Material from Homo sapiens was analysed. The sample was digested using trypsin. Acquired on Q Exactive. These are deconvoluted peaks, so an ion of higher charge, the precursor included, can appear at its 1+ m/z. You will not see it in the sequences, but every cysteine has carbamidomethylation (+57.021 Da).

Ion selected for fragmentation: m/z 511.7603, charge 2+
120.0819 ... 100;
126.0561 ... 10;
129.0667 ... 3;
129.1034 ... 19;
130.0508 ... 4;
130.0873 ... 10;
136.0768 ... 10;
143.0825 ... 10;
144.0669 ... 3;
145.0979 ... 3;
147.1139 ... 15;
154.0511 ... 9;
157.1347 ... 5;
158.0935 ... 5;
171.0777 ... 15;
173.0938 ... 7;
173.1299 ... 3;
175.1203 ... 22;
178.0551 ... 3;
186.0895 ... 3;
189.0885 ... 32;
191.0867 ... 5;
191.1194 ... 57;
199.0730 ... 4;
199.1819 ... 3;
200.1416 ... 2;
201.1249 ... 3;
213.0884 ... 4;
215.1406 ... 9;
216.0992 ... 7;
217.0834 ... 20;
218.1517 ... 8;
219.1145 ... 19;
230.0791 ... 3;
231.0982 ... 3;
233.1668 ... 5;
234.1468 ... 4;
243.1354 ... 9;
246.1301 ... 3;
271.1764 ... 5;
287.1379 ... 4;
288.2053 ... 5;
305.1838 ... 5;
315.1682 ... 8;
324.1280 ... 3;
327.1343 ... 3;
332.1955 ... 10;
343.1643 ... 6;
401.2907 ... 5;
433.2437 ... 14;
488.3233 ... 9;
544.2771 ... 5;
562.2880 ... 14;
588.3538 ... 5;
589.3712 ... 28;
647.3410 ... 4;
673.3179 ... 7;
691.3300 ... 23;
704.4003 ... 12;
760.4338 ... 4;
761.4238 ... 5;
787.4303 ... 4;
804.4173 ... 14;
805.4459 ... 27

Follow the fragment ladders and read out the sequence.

Taking the precursor at m/z 511.7603 with its charge of 2+, we get a neutral mass of 1021.506 Da.

Starting from water plus a proton (19.018), the y series reads from the C-terminus:
y1 147.1139: +128.0961 = K
y2 218.1517: +71.0378 = A
y4 433.2437: +215.0920 = a gap that may be N + T, or Q + S (this step gives no order)
y5 562.2880: +129.0443 = E
y7 804.4173: +242.1293 = a gap that may be E + L/I, or K + N (this step gives no order)
Interval from the last y ion to the full peptide (MH+): 218.10 = a gap that may be A + F (this step gives no order)

The b series is read from the N-terminus and starts from a proton (1.007):
b2 219.1145: +218.1072 = a gap that may be A + F (this step gives no order)
b3 332.1955: +113.0810 = L/I
b 691.3300: +359.1345 = residues left unassigned
Subtract the last b ion from the whole peptide (MH+, less water): 313.17 = residues left unassigned

Given the precursor mass, the b ion at 332.1955 and the y ion at 562.2880 break bonds that are 129.04 apart: E
Given the precursor mass, the b ion at 691.3300 and the y ion at 433.2437 break bonds that are 101.05 apart: T
Given the precursor mass, the b ion at 691.3300 and the y ion at 218.1517 break bonds that are 114.04 apart: N

These singly charged ions give only part of the sequence: [gap 218.1072]LEETNAK. I and L are not distinguished.

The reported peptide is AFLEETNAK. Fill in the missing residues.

- AF: calculated 218.106, observed 218.1072
Total: 1021.508 Da calculated, 1021.506 Da from the precursor.

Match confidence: near certain
Fragment ions:
120.0819	imm(F)
129.1034	y(1)-H2O
130.0873	y(1)-NH3
147.1139	y(1)
158.0935	int. NA-CO
186.0895	int. NA
191.1194	a(2)
200.1416	y(2)-H2O
201.1249	y(2)-NH3
213.0884	int. ET-H2O
215.1406	int. LE-CO
216.0992	int. TN
218.1517	y(2)
219.1145	b(2)
231.0982	int. ET
243.1354	int. LE
287.1379	int. TNA
315.1682	y(3)-NH3
332.1955	b(3)
433.2437	y(4)
544.2771	y(5)-H2O
562.2880	y(5)
673.3179	b(6)-H2O
691.3300	b(6)
804.4173	y(7)